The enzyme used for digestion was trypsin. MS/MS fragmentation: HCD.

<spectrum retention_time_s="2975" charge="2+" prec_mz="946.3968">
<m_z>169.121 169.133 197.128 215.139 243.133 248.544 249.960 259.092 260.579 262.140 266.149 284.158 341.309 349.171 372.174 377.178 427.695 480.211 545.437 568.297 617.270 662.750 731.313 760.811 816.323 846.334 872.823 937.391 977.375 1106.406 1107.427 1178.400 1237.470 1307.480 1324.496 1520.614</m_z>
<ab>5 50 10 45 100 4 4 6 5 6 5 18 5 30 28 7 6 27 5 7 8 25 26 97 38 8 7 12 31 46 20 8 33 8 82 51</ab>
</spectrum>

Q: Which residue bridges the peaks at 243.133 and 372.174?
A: The difference is 129.041, which corresponds to glutamate (E), residue mass 129.043.

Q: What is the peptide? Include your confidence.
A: IEEPVSMEMDNHMSDK (confidence 99%)

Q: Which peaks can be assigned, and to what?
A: b2 (243.133), y13^2 (760.811), y11 (1324.496), y13 (1520.614), internal PV-CO (169.133), a2 (215.139), y14-H2O^2 (816.323), y10 (1237.470), y8 (977.375), y3 (349.171), b3 (372.174), y4 (480.211), y6 (731.313), y11^2 (662.750), internal PVS (284.158), precursor-H2O^2 (937.391), internal PV (197.128), y7 (846.334), y5 (617.270), b5 (568.297), internal EE (259.092), y2 (262.140), internal PVS-H2O (266.149)

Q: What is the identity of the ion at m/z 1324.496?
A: What appears at m/z 1324.496 is y11, namely the last 11 residues (SMEMDNHMSDK), charge 1+.

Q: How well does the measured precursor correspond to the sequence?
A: Expected m/z 946.3972; deviation -0.4 ppm.